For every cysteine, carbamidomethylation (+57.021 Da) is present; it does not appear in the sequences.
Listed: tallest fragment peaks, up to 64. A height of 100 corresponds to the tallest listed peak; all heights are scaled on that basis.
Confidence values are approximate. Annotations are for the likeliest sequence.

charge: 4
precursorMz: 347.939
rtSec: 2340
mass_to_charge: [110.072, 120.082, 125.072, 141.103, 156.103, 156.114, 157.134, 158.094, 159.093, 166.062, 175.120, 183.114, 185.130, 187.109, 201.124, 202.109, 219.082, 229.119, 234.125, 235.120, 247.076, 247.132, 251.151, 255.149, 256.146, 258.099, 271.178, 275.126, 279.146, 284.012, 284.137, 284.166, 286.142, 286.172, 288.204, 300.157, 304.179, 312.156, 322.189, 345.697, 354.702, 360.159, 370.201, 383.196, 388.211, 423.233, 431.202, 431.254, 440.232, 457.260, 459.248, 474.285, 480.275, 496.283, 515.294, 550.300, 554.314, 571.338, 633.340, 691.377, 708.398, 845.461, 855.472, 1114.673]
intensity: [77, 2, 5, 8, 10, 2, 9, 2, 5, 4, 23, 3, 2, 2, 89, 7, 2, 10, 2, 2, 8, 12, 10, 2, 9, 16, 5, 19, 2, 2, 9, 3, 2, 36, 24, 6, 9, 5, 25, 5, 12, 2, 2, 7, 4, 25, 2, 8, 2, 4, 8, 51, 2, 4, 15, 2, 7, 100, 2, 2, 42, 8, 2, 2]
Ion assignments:
- 175.12: y1
- 288.20: y2
- 474.29: y3
- 571.34: y4
- 286.17: y4(2+)
- 708.40: y5
- 354.70: y5(2+)
- 845.46: y6
- 423.23: y6(2+)
- 515.29: y8(2+)
- 247.08: b2
- 360.16: b3
- 431.20: b4
- 158.09: y1-17
- 271.18: y2-17
- 457.26: y3-17
- 554.31: y4-17
- 691.38: y5-17
- 219.08: a2
- 157.13: internal IA-28
- 185.13: internal IA
- 201.12: internal DI-28
- 229.12: internal DI
- 235.12: internal HP
- 247.13: internal HH-28
- 251.15: internal IH
- 275.13: internal HH
- 300.16: internal DIA
- 322.19: internal AIH
- 388.21: internal IHH
- 459.25: internal AIHH
- 110.07: imm(H)
- 159.09: imm(W)
Leading candidate: MDIAIHHPWIR
Posterior probability: 0.99
Mods: none; Chemical formula: C64H97N19O14S; Theoretical neutral mass: 1387.7183 Da; Bonds covered: 9 of 10; From protein: Alpha-crystallin B chain (CRYAB, P02511); Position in protein: 1-11; Protein's organism: Homo sapiens; Neutral mass: 1387.727 Da; Order taken from the database: M1-D2

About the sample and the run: The sample originates from Homo sapiens. The protease here was trypsin. Fragmented by HCD.